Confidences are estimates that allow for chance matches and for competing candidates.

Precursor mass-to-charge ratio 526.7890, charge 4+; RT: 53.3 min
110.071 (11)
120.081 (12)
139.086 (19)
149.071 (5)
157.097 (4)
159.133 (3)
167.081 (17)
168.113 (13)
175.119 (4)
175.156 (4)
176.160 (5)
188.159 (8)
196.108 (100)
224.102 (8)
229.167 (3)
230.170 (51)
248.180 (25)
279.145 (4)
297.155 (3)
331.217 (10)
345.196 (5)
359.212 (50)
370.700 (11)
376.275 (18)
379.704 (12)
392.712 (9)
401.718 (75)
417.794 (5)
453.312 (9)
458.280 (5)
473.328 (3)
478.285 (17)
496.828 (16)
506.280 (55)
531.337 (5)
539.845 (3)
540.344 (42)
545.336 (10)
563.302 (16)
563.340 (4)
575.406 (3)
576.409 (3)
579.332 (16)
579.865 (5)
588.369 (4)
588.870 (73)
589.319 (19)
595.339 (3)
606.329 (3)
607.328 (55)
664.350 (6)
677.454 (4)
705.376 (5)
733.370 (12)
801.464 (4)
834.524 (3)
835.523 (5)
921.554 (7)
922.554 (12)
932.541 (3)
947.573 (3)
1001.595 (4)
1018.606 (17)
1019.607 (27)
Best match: [+229.1629]-EFTGS[+79.9663]PPSSATK[+229.1629]K[+229.1629] - 95%
Modified residues: a TMT 6/10/11-plex tag on the N-terminus, phosphorylation on S5, a TMT 6/10/11-plex tag on K12 and a TMT 6/10/11-plex tag on K13 | Chemical formula: C82[13C]12H154N18[15N]3O30P | Mass error: +2.2 ppm | Intensity explained: 49% | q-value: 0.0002 | Protein match: TBC1 domain family member 5 (TBC1D5, Q92609) | Residues: 550-562 | Order not fixed by the main ion series: S5-P6, T11-K12
Labelled peaks: 588.870 y_7++ | 607.328 b_3 | 506.280 b_2 | 230.170 whole tag | 359.212 b_1 | 540.344 y_6++ | 589.319 b_3-H2O | 376.275 y_1 | 478.285 a_2 | 579.332 a_3 | 496.828 y_5++ | 733.370 b_5-H3PO4 | 120.081 imm. F | 331.217 a_1 | 453.312 y_4++ | 664.350 b_4 | 579.865 y_7-H2O++ | 417.794 y_3++ | 531.337 y_6-H2O++ | 801.464 int(PSSATK[+229.1629])

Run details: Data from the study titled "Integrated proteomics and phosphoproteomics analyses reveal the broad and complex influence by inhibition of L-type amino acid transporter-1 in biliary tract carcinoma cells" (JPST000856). Material from Homo sapiens was analysed. The protease used was trypsin. MS instrument: Q Exactive.